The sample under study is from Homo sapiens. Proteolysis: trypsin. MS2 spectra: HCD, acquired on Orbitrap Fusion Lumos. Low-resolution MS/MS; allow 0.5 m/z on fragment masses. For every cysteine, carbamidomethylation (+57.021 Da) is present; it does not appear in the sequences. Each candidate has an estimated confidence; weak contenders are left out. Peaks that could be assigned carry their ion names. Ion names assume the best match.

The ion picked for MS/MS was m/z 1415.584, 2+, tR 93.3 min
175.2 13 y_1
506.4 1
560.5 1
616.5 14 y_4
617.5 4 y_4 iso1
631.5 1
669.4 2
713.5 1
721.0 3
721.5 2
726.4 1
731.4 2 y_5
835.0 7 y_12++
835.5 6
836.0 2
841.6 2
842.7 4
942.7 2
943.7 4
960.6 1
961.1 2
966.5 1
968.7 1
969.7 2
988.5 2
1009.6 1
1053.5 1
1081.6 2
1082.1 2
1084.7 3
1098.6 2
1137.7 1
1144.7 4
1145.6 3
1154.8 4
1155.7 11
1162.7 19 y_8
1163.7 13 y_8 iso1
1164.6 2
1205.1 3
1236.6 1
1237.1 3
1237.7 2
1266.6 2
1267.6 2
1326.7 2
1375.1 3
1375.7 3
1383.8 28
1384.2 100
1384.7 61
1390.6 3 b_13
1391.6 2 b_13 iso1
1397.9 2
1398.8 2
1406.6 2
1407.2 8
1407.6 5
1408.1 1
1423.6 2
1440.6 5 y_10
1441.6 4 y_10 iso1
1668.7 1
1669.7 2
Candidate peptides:
- SAAEM[Oxidation]YGSSFDLDYDFQRDYYDR, probability 0.99
Calculated mass: 2829.1501 Da
Explained intensity: 22%
Bonds covered: 6 of 22
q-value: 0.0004
Protein: Isoform C1 of Heterogeneous nuclear ribonucleoproteins C1/C2 (HNRNPC, P07910-2)
Position in protein: 100-122
Organism: Homo sapiens
Observed mass: 2829.153 Da
Order taken from the database: S1-D11, L12-D13, Y14-D15, F16-R18, Y20-D22